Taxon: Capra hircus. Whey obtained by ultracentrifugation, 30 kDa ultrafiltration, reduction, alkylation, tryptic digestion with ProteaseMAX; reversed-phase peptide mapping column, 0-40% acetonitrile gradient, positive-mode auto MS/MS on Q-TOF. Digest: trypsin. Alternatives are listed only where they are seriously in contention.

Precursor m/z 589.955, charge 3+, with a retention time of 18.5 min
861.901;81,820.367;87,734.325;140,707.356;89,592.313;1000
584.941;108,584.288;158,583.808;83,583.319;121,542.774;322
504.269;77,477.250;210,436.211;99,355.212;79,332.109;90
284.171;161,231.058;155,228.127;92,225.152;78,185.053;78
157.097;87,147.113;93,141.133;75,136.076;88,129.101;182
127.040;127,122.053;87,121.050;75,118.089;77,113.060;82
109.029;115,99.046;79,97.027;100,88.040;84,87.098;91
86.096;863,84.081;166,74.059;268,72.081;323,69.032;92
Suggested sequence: KFLDDDLTDDIVC[Carbamidomethyl]AK
Est. probability: 0.50
Competing matches: none found
Measured neutral mass: 1766.843 Da
Peaks accounted for:
72.081 imm V
74.059 y1++
84.081 imm K-NH3
86.096 imm L/I
87.098 imm L/I 13C
88.040 imm D
129.101 y1-H2O
147.113 y1
477.250 y4
504.269 b4
584.288 parent-NH3+++
734.325 b6
820.367 y14++